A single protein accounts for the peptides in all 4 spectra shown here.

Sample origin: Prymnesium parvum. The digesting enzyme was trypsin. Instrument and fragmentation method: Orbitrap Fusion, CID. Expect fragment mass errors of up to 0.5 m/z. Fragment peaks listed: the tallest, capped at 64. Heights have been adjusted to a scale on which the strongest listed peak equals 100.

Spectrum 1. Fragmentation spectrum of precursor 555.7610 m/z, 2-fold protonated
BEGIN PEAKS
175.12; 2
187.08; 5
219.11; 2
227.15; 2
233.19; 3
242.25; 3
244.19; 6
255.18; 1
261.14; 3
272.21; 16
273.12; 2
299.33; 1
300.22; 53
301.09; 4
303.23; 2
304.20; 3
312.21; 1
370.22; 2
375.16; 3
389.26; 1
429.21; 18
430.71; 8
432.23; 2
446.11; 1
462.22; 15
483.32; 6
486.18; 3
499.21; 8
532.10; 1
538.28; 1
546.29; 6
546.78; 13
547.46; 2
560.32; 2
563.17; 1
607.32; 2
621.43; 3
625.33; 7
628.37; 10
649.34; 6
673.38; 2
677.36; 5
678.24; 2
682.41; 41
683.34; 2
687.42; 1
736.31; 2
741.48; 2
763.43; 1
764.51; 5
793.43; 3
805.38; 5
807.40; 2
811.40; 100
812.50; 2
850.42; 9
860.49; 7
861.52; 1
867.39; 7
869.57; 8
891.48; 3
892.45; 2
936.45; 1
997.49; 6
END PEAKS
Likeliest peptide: IWEGYSAER (0.99)
Identified fragments: [(272.21, "a2+"), (300.22, "b2+"), (304.20, "y2+"), (375.16, "y3+"), (429.21, "b3+"), (462.22, "y4+"), (486.18, "b4+"), (499.21, "y8++"), (546.78, "p-H2O++"), (621.43, "a5+"), (625.33, "y5+"), (649.34, "b5+"), (682.41, "y6+"), (683.34, "y6+ isotope"), (793.43, "y7-H2O+"), (811.40, "y7+"), (812.50, "y7+ isotope"), (997.49, "y8+")]

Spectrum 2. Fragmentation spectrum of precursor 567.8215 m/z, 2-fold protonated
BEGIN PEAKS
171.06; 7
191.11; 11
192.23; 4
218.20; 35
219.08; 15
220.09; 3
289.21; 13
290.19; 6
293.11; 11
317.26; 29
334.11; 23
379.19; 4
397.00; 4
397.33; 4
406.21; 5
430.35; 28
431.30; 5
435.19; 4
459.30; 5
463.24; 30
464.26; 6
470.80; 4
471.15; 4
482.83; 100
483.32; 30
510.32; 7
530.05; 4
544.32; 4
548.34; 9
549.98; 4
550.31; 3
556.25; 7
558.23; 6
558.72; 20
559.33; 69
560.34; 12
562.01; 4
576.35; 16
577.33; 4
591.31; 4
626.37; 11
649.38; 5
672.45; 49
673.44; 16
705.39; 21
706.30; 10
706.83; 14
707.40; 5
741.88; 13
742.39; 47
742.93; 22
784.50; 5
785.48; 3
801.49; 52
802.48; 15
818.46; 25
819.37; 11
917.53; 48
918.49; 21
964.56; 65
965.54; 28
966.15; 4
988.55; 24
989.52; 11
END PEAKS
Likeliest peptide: GLYELELVAK (0.99)
Identified fragments: [(171.06, "b2+"), (218.20, "y2+"), (317.26, "y3+"), (334.11, "b3+"), (430.35, "y4+"), (431.30, "y4+ isotope"), (435.19, "a4+"), (463.24, "b4+"), (464.26, "b4+ isotope"), (482.83, "y8++"), (548.34, "a5+"), (558.23, "b5-H2O+"), (558.72, "p-H2O++"), (559.33, "y5+"), (560.34, "y5+ isotope"), (576.35, "b5+"), (577.33, "b5+ isotope"), (672.45, "y6+"), (673.44, "y6+ isotope"), (705.39, "b6+"), (706.30, "b6+ isotope"), (784.50, "y7-NH3+"), (785.48, "y7-NH3+ isotope"), (801.49, "y7+"), (802.48, "y7+ isotope"), (818.46, "b7+"), (819.37, "b7+ isotope"), (917.53, "b8+"), (918.49, "b8+ isotope"), (964.56, "y8+"), (965.54, "y8+ isotope"), (988.55, "b9+"), (989.52, "b9+ isotope")]

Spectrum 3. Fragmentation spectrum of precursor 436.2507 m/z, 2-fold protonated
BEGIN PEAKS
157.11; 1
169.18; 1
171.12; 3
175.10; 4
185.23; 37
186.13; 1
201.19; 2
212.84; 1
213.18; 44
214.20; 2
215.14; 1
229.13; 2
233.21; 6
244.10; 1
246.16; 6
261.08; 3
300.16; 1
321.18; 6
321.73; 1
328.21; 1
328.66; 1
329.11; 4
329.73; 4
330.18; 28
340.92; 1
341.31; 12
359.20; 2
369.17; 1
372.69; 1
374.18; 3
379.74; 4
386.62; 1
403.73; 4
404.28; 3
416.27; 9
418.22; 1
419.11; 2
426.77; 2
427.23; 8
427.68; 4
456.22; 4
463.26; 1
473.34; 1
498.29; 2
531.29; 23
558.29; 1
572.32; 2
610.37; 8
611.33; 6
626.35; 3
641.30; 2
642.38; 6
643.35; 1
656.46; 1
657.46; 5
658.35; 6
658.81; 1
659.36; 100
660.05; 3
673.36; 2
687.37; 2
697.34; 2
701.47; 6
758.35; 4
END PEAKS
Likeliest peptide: LVQDGLAR (0.99)
Identified fragments: [(175.10, "y1+"), (185.23, "a2+"), (213.18, "b2+"), (246.16, "y2+"), (330.18, "y6++"), (341.31, "b3+"), (379.74, "y7++"), (416.27, "y4+"), (427.23, "p-H2O++"), (456.22, "b4+"), (531.29, "y5+"), (626.35, "b6+"), (642.38, "y6-NH3+"), (643.35, "y6-NH3+ isotope"), (659.36, "y6+"), (697.34, "b7+"), (758.35, "y7+")]

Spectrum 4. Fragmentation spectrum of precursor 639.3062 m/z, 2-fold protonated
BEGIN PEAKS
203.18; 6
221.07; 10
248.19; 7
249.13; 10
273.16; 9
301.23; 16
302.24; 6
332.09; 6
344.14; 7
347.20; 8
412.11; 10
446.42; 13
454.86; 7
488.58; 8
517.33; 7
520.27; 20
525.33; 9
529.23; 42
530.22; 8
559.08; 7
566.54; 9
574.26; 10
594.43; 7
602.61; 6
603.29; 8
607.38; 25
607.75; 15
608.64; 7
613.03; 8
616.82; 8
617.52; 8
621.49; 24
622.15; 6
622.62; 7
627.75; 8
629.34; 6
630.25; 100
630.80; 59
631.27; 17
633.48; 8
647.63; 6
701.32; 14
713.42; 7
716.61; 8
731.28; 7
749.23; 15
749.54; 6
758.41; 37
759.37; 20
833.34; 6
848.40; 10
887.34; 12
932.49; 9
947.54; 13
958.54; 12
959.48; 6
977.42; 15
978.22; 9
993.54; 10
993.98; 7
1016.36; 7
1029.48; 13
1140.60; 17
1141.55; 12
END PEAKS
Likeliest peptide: TFAAEGATPQER (0.99)
Identified fragments: [(221.07, "a2+"), (249.13, "b2+"), (520.27, "b5+"), (529.23, "y4+"), (530.22, "y4+ isotope"), (559.08, "b6-H2O+"), (701.32, "y6+"), (731.28, "b8-H2O+"), (749.23, "b8+"), (758.41, "y7+"), (759.37, "y7+ isotope"), (887.34, "y8+"), (958.54, "y9+"), (959.48, "y9+ isotope"), (1029.48, "y10+")]

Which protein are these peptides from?
Uncharacterized protein (AB1Y20_012749, A0AB34IIR4).

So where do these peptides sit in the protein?
TFAAEGATPQER (384-395), IWEGYSAER (610-618), LVQDGLAR (816-823), GLYELELVAK (838-847).

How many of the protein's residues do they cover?
39 of 883 residues (4%).